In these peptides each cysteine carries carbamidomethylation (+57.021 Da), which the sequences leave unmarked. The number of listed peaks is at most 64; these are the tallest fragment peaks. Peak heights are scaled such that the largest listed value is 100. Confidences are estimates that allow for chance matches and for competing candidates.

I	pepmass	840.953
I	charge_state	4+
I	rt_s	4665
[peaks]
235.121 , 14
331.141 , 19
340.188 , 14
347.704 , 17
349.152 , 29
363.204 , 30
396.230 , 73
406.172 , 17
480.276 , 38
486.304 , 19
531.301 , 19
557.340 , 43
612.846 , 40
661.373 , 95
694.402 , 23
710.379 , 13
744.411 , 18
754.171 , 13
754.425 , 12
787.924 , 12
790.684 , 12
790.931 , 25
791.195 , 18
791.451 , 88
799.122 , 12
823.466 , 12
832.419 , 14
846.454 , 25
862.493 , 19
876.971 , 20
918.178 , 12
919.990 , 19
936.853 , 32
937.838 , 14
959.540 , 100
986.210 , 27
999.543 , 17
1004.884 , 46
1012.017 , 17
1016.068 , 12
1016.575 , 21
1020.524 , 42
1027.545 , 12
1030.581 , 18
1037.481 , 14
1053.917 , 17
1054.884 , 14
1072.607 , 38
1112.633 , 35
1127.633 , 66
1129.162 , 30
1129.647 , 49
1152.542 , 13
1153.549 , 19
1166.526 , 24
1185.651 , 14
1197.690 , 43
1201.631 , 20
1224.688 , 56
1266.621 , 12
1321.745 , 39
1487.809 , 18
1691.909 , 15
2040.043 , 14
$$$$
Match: NSFGFGGSNVHIILRPNTQPPPAPAPHATLPR
Estimated confidence: firm
Alternatives: none found
Termini: one end was not made by the enzyme
Fragment ions: 235.121 -> internal PH; 331.141 -> b3-18; 347.704 -> y6^2; 349.152 -> b3; 363.204 -> internal PPPA; 396.230 -> y7^2; 406.172 -> b4; 480.276 -> y9^2; 486.304 -> y4; 557.340 -> y5; 612.846 -> y12^2; 661.373 -> y13^2; 694.402 -> y6; 790.684 -> y30^4; 790.931 -> y30^4 iso1; 791.451 -> y7; 862.493 -> y8; 936.853 -> y27^3; 959.540 -> y9; 1004.884 -> y29^3; 1012.017 -> b19-17^2; 1016.068 -> y19^2; 1016.575 -> y19^2 iso1; 1020.524 -> b19^2; 1030.581 -> y10; 1072.607 -> y20^2; 1127.633 -> y11; 1129.162 -> y21^2; 1197.690 -> y22^2; 1201.631 -> b23^2; 1224.688 -> y12; 1321.745 -> y13; 2040.043 -> b19

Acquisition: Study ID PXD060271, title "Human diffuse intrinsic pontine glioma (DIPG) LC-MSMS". The biological material was derived from Homo sapiens. The sample was digested using trypsin. Instrument used: Q Exactive HF. Fragmentation used: HCD.